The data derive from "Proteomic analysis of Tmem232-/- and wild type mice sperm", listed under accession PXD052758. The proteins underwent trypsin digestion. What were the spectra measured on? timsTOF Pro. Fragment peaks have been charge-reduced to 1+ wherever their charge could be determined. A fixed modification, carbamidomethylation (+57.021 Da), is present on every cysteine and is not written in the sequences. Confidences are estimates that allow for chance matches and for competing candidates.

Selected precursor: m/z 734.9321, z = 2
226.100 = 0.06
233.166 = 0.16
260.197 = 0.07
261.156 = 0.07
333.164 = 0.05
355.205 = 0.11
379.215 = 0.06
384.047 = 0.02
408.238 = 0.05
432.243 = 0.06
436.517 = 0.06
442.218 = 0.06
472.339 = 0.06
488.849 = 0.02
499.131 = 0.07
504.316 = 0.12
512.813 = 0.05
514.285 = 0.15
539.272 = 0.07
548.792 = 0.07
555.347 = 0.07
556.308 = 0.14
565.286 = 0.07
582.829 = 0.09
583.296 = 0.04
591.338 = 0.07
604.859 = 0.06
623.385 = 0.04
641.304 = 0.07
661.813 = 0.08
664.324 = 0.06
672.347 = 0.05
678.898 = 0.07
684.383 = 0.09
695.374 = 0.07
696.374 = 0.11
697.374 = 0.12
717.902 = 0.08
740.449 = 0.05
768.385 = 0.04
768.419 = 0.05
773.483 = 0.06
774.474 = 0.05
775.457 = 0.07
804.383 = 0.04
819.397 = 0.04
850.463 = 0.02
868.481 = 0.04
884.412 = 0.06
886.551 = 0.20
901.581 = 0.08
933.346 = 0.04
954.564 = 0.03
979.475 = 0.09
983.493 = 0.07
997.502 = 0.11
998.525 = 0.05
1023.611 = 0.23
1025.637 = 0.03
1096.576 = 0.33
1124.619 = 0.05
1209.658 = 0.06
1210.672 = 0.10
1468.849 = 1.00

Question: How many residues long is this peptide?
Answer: The peptide is 13 residues long.

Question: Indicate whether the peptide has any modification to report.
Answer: No reportable modification.

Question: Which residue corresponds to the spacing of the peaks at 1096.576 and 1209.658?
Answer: Subtraction gives 113.082, which matches the residue mass of leucine or isoleucine (L/I) (113.084).

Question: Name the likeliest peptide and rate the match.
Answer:
  LFGQHLATEVILK [confident, 99%]

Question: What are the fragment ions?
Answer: 1468.849 -> p; 1096.576 -> b10; 1023.611 -> y9; 886.551 -> y8; 233.166 -> a2; 696.374 -> b6; 997.502 -> b9; 565.286 -> b5-H2O; 548.792 -> b10++; 260.197 -> y2; 261.156 -> b2; 604.859 -> y11++; 1209.658 -> b11; 773.483 -> y7; 583.296 -> b5; 868.481 -> b8; 850.463 -> b8-H2O